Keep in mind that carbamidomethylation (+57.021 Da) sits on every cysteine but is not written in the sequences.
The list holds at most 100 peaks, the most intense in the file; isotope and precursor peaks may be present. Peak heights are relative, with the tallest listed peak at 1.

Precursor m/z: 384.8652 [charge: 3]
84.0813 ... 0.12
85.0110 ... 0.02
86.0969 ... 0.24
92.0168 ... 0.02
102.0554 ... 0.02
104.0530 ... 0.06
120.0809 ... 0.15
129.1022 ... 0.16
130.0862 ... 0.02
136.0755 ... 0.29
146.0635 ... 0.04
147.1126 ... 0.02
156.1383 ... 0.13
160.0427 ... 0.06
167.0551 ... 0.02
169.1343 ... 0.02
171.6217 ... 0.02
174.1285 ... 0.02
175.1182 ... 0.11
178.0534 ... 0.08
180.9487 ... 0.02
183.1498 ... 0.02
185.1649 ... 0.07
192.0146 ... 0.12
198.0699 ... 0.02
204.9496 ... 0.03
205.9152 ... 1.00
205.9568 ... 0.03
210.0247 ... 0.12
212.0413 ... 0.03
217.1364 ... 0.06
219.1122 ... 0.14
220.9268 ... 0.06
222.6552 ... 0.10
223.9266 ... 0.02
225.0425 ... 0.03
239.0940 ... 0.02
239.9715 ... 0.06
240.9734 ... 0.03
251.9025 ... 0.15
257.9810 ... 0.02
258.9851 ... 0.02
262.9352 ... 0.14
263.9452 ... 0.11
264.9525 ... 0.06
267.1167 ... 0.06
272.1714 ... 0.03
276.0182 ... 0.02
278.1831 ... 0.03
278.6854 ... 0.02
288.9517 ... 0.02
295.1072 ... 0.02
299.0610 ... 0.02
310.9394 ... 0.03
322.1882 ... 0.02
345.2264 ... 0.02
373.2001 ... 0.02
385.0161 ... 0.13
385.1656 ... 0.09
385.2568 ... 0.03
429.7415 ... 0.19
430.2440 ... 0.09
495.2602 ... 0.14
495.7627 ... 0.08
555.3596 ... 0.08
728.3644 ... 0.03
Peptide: YMIEGDLRR (95%)
Chemical formula: C49H81N15O15S | Theoretical neutral mass: 1151.5757 Da | Precursor mass error: -1.7 ppm | Cleavages seen: 5 of 8 | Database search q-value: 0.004 | Protein match: Small ribosomal subunit protein uS13c (RPS13, P42732) | Protein positions: 108-116 | Taxon: Arabidopsis thaliana | Precursor neutral mass: 1151.574 Da | Residues whose order the peaks leave open: E4-D6, L7-R8
Matched peaks: 136.08 imm Y; 86.10 imm L/I; 429.74 y7++; 495.26 y8++; 175.12 y1; 222.66 y3++; 430.24 y7++ iso1; 495.76 y8++ iso1; 267.12 a2; 104.05 imm M; 728.36 y6-NH3; 102.06 imm E; 373.20 y6++; 295.11 b2

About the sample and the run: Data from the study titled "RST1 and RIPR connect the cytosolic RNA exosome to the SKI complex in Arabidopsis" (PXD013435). The sample under study is from Arabidopsis thaliana. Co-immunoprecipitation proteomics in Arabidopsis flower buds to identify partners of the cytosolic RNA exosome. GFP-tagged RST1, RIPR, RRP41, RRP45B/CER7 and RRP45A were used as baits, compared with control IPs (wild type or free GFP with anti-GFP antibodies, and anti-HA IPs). Experimental condition: strain: Col-0; material: flower buds. Protease for the digest: trypsin. The instrument was Q Exactive.